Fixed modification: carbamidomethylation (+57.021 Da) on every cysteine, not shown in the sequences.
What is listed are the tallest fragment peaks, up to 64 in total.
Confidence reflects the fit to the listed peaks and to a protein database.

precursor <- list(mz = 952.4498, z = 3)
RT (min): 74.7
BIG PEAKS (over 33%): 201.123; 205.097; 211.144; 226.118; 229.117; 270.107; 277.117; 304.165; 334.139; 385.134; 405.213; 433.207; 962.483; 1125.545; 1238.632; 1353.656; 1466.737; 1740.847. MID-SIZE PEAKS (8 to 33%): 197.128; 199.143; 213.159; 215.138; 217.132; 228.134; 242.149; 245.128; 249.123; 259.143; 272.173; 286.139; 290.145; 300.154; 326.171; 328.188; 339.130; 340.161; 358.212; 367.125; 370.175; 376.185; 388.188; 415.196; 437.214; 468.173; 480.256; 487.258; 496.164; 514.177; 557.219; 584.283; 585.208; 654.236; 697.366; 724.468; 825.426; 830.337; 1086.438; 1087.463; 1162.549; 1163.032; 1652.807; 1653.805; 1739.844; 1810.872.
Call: VGFEVPGDDEASWIDLYHQLFFDR
Confidence: very strong, 99%
PTMs: none | Chemical formula: C133H183N31O40 | Share of listed intensity explained: 55% | Order not shown by the fragments: V1-F3, V5-E10, D23-R24
Peak assignments: y2 290.15; y3 437.21; y4 584.28; y5 697.37; y6 825.43; y7 962.48; y8 1125.55; y9 1238.63; y10 1353.66; y11 1466.74; y12 1652.81; y13 1739.84; y14 1810.87; b3 304.17; b4 433.21; b4-H2O 415.20; a4 405.21; int PGD 270.11; int EVP 326.17; int GFE 334.14; int FEV 376.19; int PGDD 385.13; int PGDDE 514.18; y12 iso1 1653.81; y13 iso1 1740.85

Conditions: The sample was digested using trypsin. The fragments were produced by HCD.